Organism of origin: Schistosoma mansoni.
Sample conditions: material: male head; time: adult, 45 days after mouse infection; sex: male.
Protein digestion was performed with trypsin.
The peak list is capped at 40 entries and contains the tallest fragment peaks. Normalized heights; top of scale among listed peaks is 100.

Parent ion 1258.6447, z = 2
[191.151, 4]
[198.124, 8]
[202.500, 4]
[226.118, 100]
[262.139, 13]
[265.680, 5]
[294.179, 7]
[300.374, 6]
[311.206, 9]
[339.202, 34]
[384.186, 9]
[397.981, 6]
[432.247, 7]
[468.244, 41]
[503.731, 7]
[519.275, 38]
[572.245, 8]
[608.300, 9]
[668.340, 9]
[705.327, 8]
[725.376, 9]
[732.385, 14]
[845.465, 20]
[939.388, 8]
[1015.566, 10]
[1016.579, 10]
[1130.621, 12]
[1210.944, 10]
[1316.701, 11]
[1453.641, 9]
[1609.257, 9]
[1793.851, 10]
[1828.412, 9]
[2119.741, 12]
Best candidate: GTPQIEVTFDIDANGILNVSAVDK
Est. probability: 90%
Modified residues: none; Precursor mass error: -2.3 ppm; Backbone bonds with an ion: 8 of 23; Precursor neutral mass: 2515.275 Da; Stretches of unproven order: G1-Q4, I5-V7, T8-N14, G15-I16, N18-V19, A21-V22, D23-K24
Fragment assignments:
| m/z | ion |
|---|---|
| 262.139 | y2 |
| 339.202 | int(PQI) |
| 384.186 | b4 |
| 432.247 | y4 |
| 468.244 | int(PQIE) |
| 519.275 | y5 |
| 608.300 | b6-H2O |
| 725.376 | b7 |
| 732.385 | y7 |
| 845.465 | y8 |
| 1015.566 | y10 |